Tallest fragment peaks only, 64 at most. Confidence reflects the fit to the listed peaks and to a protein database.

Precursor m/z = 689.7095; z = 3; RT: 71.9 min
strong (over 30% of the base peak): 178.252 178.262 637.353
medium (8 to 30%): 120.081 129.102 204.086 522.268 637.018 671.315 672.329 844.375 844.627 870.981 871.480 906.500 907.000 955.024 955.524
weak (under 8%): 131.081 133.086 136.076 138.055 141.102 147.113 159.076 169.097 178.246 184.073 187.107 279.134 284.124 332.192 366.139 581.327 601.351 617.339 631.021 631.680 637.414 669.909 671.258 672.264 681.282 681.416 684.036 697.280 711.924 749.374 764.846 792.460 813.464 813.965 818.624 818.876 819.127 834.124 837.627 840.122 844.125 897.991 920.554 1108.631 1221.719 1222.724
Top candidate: GTPADGFTVLSTKSLFLGQK
Reliability: 99%
Modified residues: none | Precursor mass error: +0.9 ppm | Cleavages seen: 10 of 19 | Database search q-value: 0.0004 | Protein's organism: Homo sapiens
Fragment matches:
  120.08 immonium F
  129.10 y1-H2O
  131.08 a2
  147.11 y1
  159.08 b2
  332.19 y3
  637.02 y18 3+
  637.35 y18 3+ isotope
  684.04 prec-NH3 3+
  792.46 y7
  813.46 y15 2+
  813.97 y15 2+ isotope
  870.98 y16 2+
  871.48 y16 2+ isotope
  897.99 y17-NH3 2+
  906.50 y17 2+
  907.00 y17 2+ isotope
  920.55 y8
  955.02 y18 2+
  955.52 y18 2+ isotope
  1108.63 y10
  1221.72 y11
  1222.72 y11 isotope

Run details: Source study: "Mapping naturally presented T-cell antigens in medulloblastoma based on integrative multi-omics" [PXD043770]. Sample source (organism): Homo sapiens. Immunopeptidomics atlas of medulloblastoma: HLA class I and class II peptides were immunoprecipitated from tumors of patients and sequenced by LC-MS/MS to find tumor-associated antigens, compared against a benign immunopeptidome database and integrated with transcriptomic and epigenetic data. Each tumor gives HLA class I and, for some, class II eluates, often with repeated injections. Sample details: material: brain tumor tissue; clinical group: medulloblastoma; extract: HLA class II immunoprecipitation (Tü39 and L243). Data were acquired on peptides that had not been treated with a protease. Instrument: Orbitrap Fusion Lumos; fragmentation: HCD.